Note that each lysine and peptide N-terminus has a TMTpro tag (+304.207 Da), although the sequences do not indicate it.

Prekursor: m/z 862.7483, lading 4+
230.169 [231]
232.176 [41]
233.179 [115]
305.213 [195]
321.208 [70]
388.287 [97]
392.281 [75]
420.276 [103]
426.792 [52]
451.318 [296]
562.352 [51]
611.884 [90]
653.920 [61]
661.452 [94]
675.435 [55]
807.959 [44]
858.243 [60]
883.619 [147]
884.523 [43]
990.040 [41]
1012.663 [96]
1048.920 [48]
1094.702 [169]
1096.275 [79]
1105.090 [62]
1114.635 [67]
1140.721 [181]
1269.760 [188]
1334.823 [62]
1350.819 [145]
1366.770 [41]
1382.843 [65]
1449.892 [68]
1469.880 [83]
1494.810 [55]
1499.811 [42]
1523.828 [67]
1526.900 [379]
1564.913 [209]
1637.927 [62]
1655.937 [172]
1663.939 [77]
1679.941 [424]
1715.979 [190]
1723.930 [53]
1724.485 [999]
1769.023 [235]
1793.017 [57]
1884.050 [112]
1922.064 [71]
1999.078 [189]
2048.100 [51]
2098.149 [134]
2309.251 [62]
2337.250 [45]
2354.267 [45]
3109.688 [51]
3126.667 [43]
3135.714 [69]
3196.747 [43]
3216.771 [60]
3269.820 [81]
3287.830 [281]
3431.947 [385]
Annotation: -
Suggested sequence: not identified
Observed mass: 3446.964 Da

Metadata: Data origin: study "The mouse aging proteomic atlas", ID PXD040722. This sample is of Mus musculus origin. The sample: strain: C57BL/6J; genotype: wild type; mixed in run: ages 6, 15, 24 and 30 months. The proteins underwent trypsin digestion. Source instrument: Orbitrap Fusion Lumos.